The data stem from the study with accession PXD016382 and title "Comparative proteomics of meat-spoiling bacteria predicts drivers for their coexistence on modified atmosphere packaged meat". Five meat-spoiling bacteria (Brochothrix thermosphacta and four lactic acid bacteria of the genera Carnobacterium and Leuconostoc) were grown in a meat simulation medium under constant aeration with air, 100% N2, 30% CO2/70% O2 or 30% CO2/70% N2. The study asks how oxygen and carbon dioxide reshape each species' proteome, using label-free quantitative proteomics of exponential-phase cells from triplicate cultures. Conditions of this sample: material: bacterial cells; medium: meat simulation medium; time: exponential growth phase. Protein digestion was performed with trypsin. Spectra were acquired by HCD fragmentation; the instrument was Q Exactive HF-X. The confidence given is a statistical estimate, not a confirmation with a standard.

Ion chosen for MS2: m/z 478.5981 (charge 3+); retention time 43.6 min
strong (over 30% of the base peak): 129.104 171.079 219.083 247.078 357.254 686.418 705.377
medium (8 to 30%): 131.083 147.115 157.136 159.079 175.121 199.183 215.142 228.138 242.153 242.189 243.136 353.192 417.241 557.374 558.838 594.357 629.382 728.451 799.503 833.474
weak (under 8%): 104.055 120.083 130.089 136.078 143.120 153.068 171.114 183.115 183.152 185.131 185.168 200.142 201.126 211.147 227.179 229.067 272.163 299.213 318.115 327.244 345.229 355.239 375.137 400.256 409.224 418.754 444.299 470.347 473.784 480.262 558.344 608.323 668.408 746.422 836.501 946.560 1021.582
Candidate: DMAGILKPQAAYR
ID confidence: very high, 99%
Calculated mass: 1432.7497 Da; Mass error: +15.9 ppm; Cleavages seen: 10 of 12; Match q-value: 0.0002; Precursor neutral mass: 1432.772 Da; Residues whose order the peaks leave open: D1-M2, A11-Y12
Explained peaks:
y1: 175.121
y3: 409.224
y4: 480.262
y5: 608.323
y6: 705.377
y6²⁺: 353.192
y7: 833.474
y7²⁺: 417.241
y8: 946.560
y8²⁺: 473.784
y10²⁺: 558.838
y11²⁺: 594.357
b2: 247.078
b3: 318.115
b4: 375.137
b2-H2O: 229.067
a2: 219.083
internal-AGI: 242.153
internal-AGIL: 355.239
imm. M: 104.055
imm. Y: 136.078
Looks chimeric with: GGLVANVGIR, 2+, precursor 478.29. Ions: b3 228.138, y3 345.229, y4 444.299, y5 558.344, y6 629.382, y7 728.451